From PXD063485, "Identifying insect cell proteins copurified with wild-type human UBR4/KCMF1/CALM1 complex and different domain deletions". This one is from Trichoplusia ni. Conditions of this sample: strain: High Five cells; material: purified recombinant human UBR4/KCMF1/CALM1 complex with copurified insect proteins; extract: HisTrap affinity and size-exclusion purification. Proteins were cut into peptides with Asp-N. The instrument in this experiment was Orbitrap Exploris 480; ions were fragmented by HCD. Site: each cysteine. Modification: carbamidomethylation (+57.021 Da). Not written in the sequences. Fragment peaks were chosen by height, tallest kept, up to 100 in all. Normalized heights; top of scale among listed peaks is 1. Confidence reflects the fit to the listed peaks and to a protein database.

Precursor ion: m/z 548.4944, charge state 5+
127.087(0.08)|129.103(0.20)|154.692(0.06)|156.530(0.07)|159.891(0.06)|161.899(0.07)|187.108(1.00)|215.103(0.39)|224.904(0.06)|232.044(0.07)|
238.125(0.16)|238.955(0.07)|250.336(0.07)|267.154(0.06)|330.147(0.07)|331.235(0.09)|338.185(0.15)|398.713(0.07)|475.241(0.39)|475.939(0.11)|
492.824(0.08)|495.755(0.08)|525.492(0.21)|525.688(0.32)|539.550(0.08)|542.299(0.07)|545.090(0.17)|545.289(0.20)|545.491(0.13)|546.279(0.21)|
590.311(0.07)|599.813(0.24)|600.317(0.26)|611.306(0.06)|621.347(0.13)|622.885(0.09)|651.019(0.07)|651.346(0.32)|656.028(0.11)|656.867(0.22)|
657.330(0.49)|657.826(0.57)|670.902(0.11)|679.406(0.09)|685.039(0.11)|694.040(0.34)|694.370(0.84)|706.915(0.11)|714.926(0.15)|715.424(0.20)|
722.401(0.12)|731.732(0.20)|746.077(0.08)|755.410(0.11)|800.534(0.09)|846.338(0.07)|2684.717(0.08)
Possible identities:
1. DARELARLSADDLANRLAQLAHYR (fairly confident)
Modified residues: none
Matched intensity: 57%
Cleavages seen: 11 of 23
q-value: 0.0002
From protein: Uncharacterized protein LOC113494126 isoform X1 (LOC113494126, A0A7E5VIJ3)
Taxon: Trichoplusia ni
Residues whose order the peaks leave open: A2-A10, N15-A18, Y23-R24
Fragment ions: 238.125 y3++, 338.185 y2+, 475.241 y3+, 475.939 y12+++, 525.492 y23^5, 525.688 y23^5 13C, 542.299 b10++, 545.090 prec-NH3^5, 545.289 prec-NH3^5 13C, 545.491 prec-NH3^5 13C2, 546.279 y4+, 599.813 b11++, 600.317 b11++ 13C, 621.347 y10++, 651.346 b18+++, 656.867 y11++, 657.330 b12++, 657.826 b12++ 13C, 694.040 b19+++, 694.370 b19+++ 13C, 731.732 b20+++, 755.410 b21+++